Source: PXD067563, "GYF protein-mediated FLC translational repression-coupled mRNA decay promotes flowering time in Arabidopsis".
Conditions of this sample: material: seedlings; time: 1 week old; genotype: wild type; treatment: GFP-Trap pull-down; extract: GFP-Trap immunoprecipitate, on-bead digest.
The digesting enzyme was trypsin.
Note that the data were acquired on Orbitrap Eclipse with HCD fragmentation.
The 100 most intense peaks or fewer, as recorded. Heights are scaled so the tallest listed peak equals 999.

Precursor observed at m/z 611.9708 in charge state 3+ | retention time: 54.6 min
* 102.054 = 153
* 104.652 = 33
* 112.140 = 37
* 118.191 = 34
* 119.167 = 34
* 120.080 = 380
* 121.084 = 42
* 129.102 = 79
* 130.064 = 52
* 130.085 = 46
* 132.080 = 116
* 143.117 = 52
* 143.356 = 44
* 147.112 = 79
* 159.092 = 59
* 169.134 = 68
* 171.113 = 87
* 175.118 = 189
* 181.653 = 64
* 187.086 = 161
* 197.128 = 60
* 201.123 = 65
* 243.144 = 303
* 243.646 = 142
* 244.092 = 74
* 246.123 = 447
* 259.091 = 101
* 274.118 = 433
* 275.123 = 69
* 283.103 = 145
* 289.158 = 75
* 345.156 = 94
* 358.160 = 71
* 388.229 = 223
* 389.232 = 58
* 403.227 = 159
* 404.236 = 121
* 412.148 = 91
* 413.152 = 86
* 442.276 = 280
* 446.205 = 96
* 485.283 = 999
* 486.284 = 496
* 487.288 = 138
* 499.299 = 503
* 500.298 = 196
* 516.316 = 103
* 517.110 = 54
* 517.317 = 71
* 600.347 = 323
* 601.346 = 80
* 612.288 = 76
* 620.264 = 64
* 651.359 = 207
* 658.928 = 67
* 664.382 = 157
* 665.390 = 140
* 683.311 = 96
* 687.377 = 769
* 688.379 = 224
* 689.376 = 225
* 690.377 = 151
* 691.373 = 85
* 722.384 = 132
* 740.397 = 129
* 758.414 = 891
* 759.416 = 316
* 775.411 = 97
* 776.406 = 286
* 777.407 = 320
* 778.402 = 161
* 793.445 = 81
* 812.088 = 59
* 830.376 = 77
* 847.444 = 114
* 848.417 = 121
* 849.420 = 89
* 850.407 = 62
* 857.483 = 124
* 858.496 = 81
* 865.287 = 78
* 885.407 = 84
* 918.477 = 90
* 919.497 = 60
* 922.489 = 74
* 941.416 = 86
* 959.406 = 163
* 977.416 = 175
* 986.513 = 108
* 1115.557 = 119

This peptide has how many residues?
A total of 18 residues.

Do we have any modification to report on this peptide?
Modifications to report: none.

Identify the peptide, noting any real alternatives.
SWATSSVEEVASTGPGIR 0.99

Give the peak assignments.
* 758.414 = y8
* 687.377 = y7
* 499.299 = y5
* 246.123 = a2
* 274.118 = b2
* 600.347 = y6
* 759.416 = y8 isotope
* 442.276 = y4
* 688.379 = y7 isotope
* 500.298 = y5 isotope
* 175.118 = y1
* 977.416 = b9
* 959.406 = b9-18
* 102.054 = immonium E
* 740.397 = y8-18
* 857.483 = y9
* 1115.557 = y11
* 986.513 = y10
* 259.091 = int. EE
* 446.205 = b4
* 345.156 = b3
* 171.113 = int. VA
* 601.346 = y6 isotope
* 830.376 = b8-18
* 358.160 = int. VEE
* 275.123 = b2 isotope
* 620.264 = b6
* 159.092 = immonium W
* 143.117 = int. VA-28

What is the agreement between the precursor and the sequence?
m/z calculated: 611.9708. Resulting error: +0.1 ppm.

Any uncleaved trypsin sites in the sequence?
None were missed.